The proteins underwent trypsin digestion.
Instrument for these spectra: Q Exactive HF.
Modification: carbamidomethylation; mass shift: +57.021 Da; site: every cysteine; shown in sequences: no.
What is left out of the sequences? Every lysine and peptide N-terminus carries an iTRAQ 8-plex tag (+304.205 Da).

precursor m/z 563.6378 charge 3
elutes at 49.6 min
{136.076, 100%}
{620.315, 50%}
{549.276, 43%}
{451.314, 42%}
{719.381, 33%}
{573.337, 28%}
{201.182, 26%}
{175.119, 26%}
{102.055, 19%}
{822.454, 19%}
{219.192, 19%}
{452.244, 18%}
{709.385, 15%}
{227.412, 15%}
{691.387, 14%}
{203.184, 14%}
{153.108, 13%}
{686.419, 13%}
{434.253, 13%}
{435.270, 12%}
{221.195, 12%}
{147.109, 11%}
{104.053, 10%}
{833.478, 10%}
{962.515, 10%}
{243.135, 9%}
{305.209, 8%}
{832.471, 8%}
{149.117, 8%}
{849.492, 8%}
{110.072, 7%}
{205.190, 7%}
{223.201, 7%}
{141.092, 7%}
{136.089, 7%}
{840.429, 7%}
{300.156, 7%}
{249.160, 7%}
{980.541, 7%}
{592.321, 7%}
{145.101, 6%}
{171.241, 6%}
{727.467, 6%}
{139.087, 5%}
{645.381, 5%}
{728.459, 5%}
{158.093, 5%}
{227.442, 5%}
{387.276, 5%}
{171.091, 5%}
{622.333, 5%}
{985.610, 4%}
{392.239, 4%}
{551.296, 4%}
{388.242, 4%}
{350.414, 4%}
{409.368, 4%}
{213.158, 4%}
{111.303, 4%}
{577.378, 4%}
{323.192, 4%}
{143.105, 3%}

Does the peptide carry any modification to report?
Yes. Modification entry: oxidation on M1.

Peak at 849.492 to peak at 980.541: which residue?
The gap comes to 131.049. The residue that fits is methionine (M), residue mass 131.040.

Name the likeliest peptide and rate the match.
M[+15.9949]ISGMYLGEIVR 0.99

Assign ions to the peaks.
102.055 -> immonium E, 104.053 -> immonium M, 136.076 -> immonium Y, 158.093 -> y1-17, 175.119 -> y1, 300.156 -> int. LGE, 387.276 -> y3, 452.244 -> b1, 573.337 -> y5, 686.419 -> y6, 691.387 -> b4-18, 709.385 -> b4, 832.471 -> y7-17, 840.429 -> b5, 849.492 -> y7, 962.515 -> y8-18, 980.541 -> y8

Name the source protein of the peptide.
hexokinase (A0A8C2XS20), residues 833 to 844; number of other genes with the same peptide: 17.